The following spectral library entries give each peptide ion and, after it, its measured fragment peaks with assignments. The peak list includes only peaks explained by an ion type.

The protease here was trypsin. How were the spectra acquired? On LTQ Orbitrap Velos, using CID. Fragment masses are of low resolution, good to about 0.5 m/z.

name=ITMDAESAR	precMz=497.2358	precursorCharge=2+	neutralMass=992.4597
m/z	intensità	assegnazione
187.1	10.0	a2
215.1	18.1	b2
328.1	6.5	b3-H2O
333.2	6.5	y3
390.2	14.4	y7(2+)
440.6	6.3	y8(2+)
461.2	9.1	b4
462.2	12.3	y4
463.1	2.2	y4+i
488.3	80.0	prec-H2O(2+)
514.2	3.8	b5-H2O
532.3	2.8	b5
533.2	12.1	y5
534.2	1.5	y5+i
643.3	2.3	b6-H2O
648.3	31.6	y6
649.3	2.9	y6+i
661.3	3.0	b6
779.3	100.0	y7
780.3	13.5	y7+i
880.4	15.4	y8
881.4	2.5	y8+i
//
Confidence: 99%

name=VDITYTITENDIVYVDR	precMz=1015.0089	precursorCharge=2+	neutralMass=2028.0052
m/z	intensità	assegnazione
552.3	63.3	y4
553.3	14.4	y4+i
651.5	22.3	y5
788.5	22.4	b7-H2O
862.6	15.1	y7-NH3
879.5	13.5	y7
993.6	52.6	y8
994.7	28.0	y8+i
1006.3	54.6	prec-H2O(2+)
1122.6	27.7	y9
1123.6	16.0	y9+i
1223.7	100.0	y10
1224.8	64.2	y10+i
1336.8	30.5	y11
1337.8	18.7	y11+i
1378.8	15.5	b12
1437.9	35.5	y12
1438.8	31.1	y12+i
1460.9	18.2	b13-NH3
1477.8	48.0	b13
1478.8	22.6	b13+i
1600.9	16.0	y13
1739.8	16.3	b15
//
Confidence: 99%